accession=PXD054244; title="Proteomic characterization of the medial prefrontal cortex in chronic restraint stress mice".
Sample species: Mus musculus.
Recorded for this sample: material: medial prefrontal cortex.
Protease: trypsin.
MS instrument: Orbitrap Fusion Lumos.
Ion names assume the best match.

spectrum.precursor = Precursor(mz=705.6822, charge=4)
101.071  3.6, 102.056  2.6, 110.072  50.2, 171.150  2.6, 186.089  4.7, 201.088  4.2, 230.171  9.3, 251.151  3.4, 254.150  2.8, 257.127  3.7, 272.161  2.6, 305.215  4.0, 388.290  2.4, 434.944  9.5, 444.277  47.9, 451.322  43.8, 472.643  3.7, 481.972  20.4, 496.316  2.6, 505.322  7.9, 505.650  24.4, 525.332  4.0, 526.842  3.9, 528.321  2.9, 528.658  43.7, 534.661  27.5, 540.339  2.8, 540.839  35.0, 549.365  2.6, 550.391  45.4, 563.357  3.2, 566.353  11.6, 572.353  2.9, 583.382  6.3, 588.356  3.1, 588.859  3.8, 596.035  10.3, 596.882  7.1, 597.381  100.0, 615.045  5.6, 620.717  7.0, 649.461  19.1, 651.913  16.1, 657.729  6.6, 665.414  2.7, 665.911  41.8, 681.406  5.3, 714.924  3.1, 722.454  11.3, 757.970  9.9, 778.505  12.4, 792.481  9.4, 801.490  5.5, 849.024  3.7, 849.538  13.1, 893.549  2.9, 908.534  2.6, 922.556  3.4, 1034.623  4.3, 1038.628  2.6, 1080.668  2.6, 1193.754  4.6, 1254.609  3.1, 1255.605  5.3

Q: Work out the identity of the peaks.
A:
| m/z | ion |
|---|---|
| 451.322 | y1 +K[TMTpro] |
| 550.391 | y2 +V |
| 649.461 | y3 +V |
| 778.505 | y4 +E |
| 849.538 | y5 +A |
| 1034.623 | y7 +GQ |
| 505.322 | b4^2 |
| 1080.668 | b5 +A |
| 540.839 | b5^2 |
| 1193.754 | b6 +L |
| 597.381 | b6^2 |
| 665.911 | b7^2 +H |
| 444.277 | b7^3 |
| 722.454 | b8^2 +I |
| 481.972 | b8^3 |
| 757.970 | b9^2 +A |
| 505.650 | b9^3 |
| 801.490 | b10^2 +S |
| 534.661 | b10^3 |
| 572.353 | b11^3 +L |
| 893.549 | b12^2 +A |
| 596.035 | b12^3 |
| 615.045 | b13^3 +G |
| 657.729 | b14^3 +Q |
| 681.406 | b15^3 +A |
| 496.316 | b4-18^2 |
| 792.481 | b10-18^2 |
| 849.024 | b11-18^2 |
| 186.089 | internal GQ |
| 201.088 | internal AE |
| 251.151 | internal LH |
| 254.150 | internal IAS-18 |
| 257.127 | internal AGQ |
| 272.161 | internal IAS |
| 101.071 | imm Q |
| 102.056 | imm E |
| 110.072 | imm H |
| 305.215 | whole tag |

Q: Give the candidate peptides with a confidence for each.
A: [TMTpro]-K[TMTpro]GNTALHIASLAGQAEVVK[TMTpro], probability 0.99